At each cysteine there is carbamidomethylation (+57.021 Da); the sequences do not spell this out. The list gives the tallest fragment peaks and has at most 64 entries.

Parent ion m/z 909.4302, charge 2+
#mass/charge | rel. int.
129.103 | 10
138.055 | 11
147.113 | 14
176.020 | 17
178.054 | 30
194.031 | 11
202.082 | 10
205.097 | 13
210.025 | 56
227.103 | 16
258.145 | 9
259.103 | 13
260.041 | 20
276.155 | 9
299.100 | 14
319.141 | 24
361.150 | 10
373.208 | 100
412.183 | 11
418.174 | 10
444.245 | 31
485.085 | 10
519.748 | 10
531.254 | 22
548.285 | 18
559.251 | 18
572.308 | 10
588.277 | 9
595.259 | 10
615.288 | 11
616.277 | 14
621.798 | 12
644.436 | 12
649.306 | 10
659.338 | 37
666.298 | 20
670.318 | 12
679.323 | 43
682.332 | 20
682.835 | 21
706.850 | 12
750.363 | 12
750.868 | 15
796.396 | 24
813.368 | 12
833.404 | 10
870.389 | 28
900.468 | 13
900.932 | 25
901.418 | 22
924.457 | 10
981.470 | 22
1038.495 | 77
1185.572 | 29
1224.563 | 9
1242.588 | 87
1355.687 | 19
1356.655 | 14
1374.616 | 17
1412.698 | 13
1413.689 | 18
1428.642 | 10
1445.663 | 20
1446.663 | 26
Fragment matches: y1-H2O at 129.103, y1 at 147.113, internal NS at 202.082, b2 at 205.097, internal PE at 227.103, y2-H2O at 258.145, internal GNS at 259.103, y2 at 276.155, b3 at 319.141, y3 at 373.208, y4 at 444.245, y11++ at 519.748, b6-NH3 at 559.251, y5 at 572.308, b7-H2O at 615.288, b7-NH3 at 616.277, y13++ at 621.798, y6 at 659.338, y15++ at 706.850, y16++ at 750.363, y16++ 13C at 750.868, y7 at 796.396, prec-NH3++ at 900.932, y9 at 924.457, y10 at 981.470, y11 at 1038.495, y12 at 1185.572, y13-H2O at 1224.563, y13 at 1242.588, y14 at 1355.687, b15 at 1374.616, y15 at 1412.698, y15 13C at 1413.689, b16-NH3 at 1428.642, b16 at 1445.663, b16 13C at 1446.663
Putative peptide: FGNSGLGFGGGAHSQAPEK
Assignment confidence: near certain
Modified residues: none
Molecular formula: C79H116N24O26
Theoretical neutral mass: 1816.8493 Da
Matched intensity: 62%
From protein: BTB/POZ domain-containing protein KCTD20 (Kctd20, Q8CDD8)
Protein's organism: Mus musculus
Measured neutral mass: 1816.846 Da

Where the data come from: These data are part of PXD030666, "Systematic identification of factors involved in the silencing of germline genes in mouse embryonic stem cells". Sample from Mus musculus. The study seeks factors that silence germline genes in mouse embryonic stem cells, using a genome-wide CRISPR knockout screen with a Dazl-GFP reporter. For proteomics, endogenous USP7 was immunoprecipitated from wild-type and Usp7-knockout embryonic stem cells in three independent experiments. The knockout cells serve as the negative control for identifying USP7 interactors. Conditions of this sample: material: embryonic stem cells; genotype: Usp7 knockout; treatment: anti-USP7 immunoprecipitation; extract: USP7 immunoprecipitate. Digested with trypsin. Acquisition was done on Q Exactive Plus.